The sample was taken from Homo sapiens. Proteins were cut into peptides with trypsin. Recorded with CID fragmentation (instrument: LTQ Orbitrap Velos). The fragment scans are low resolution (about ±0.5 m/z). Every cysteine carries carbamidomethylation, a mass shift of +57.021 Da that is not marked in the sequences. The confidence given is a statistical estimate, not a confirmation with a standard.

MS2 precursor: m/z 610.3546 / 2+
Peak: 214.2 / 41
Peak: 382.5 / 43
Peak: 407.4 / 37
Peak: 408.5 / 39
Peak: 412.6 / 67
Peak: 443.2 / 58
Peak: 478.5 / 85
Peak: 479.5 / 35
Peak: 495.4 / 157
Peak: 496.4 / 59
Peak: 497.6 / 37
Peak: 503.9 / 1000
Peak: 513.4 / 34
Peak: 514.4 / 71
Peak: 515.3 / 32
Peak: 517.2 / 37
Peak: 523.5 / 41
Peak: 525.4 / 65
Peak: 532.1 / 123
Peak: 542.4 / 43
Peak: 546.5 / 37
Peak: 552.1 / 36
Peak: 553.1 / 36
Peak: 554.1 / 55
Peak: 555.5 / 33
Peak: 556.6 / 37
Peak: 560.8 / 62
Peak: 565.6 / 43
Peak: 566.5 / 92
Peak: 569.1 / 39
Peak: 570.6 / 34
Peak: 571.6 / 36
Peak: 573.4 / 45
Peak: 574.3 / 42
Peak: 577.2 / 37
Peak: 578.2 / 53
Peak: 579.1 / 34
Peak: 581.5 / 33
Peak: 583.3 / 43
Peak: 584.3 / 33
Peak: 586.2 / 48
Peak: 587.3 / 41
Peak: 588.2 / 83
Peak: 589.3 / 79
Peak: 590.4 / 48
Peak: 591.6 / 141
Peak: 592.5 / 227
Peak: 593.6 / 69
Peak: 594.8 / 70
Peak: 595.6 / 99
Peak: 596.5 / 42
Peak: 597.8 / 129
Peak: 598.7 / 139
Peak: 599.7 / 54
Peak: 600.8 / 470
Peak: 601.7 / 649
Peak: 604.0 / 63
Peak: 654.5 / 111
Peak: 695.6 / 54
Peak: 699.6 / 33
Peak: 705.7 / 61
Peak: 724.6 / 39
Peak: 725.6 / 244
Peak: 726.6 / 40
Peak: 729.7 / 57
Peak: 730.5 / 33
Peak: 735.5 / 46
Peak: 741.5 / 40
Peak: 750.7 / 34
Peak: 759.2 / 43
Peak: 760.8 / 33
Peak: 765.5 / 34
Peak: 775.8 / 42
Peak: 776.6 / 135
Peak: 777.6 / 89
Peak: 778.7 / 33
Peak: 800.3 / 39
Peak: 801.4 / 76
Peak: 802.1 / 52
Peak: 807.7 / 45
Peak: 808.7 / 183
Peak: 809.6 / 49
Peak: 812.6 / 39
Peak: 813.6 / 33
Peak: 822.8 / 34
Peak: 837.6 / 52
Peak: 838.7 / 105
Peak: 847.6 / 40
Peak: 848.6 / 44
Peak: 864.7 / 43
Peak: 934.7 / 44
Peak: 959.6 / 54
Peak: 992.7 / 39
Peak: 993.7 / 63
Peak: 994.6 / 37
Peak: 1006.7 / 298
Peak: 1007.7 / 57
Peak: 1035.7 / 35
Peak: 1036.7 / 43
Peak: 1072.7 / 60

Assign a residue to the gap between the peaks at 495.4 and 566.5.
A residue mass of 71.0, that of alanine (A), matches the observed gap of 71.1.

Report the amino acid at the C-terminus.
R = arginine.

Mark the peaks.
214.2,b2
495.4,b5
496.4,b5 isotope
503.9,y9++
525.4,y4
566.5,b6
601.7,parent-H2O++
654.5,y5
695.6,b7
725.6,y6
726.6,y6 isotope
808.7,b8
809.6,b8 isotope
838.7,y7
1006.7,y9
1035.7,b10

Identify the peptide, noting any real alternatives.
VNPALAELNLR(+10.01) - 99%

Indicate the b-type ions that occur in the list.
b2, b5, b6, b7, b8 and b10.

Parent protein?
Ribonuclease inhibitor (RNH1, P13489), residues 54 to 64.

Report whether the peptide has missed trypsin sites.
Missed cleavages: none.

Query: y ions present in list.
y4, y5, y6, y7 and y9.